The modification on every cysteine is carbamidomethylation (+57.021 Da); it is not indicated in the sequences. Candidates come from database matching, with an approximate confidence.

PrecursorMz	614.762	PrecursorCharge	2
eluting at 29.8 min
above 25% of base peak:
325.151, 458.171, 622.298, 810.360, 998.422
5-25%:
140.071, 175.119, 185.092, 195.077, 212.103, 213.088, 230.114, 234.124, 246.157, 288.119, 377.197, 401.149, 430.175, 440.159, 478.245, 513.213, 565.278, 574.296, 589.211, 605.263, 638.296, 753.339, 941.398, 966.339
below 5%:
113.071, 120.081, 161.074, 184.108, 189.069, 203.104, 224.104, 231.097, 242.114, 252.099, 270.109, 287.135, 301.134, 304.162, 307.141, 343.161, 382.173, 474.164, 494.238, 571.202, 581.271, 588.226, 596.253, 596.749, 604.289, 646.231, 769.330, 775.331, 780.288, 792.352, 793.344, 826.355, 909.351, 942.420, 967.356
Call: Q[Deamidated]TGMGMGSTMAR
Confidence: 70%
Runners-up: QTGMGMGSTMAR with an M+1 precursor 30%
Source protein: Solute carrier family 22 member 6 (SLC22A6, Q4U2R8) | Protein positions: 455-466 | Protein's organism: Homo sapiens | Observed mass: 1227.509 Da
Matched peaks for the leading candidate: 622.298 is y6, 810.360 is y8, 458.171 is b5-18, 998.422 is y10, 753.339 is y7, 401.149 is b4-18, 565.278 is y5, 478.245 is y4, 175.119 is y1, 246.157 is y2, 288.119 is b3, 941.398 is y9, 213.088 is b2-18, 589.211 is b6-18, 377.197 is y3, 966.339 is b10-17, 646.231 is b7-18, 270.109 is b3-18, 189.069 is int. GM, 604.289 is y6-18, 792.352 is y8-18, 203.104 is a2, 161.074 is int. GM-28, 231.097 is b2

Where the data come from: The origin of the sample is Homo sapiens. Proteolysis was carried out with trypsin. The spectra were recorded with HCD fragmentation.